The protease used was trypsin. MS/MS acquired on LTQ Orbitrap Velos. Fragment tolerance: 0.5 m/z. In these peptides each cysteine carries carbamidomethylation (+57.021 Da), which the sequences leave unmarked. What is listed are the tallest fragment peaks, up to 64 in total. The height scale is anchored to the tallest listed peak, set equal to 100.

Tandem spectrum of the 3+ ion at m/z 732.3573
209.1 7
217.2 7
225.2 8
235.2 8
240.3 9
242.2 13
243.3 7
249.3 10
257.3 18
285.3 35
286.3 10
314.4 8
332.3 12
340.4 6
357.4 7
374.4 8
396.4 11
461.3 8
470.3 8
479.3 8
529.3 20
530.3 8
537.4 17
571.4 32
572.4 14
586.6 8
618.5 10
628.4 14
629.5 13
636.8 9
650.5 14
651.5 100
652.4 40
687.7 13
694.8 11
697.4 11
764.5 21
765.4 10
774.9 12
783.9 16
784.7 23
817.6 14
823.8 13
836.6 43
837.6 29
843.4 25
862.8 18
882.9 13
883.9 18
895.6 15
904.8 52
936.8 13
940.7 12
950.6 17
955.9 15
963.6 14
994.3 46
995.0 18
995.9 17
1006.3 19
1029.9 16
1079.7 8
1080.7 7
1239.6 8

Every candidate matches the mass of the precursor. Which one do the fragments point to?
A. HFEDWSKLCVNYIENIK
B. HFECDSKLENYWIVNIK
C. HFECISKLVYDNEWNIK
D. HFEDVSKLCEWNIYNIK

D, HFEDVSKLCEWNIYNIK.

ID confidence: firm, 99%
Assigned peaks: 374.4: y_3; 537.4: y_4; 650.5: y_5; 764.5: y_6; 950.6: y_7; 1079.7: y_8; 1239.6: y_9; 784.7: y_12²⁺; 955.9: y_15²⁺; 1029.9: y_16²⁺; 285.3: b_2; 529.3: b_4; 628.4: b_5; 843.4: b_7; 357.4: y_3-NH3; 697.4: b_6-H2O; 530.3: b_4 iso1; 765.4: y_6 iso1; 1080.7: y_8 iso1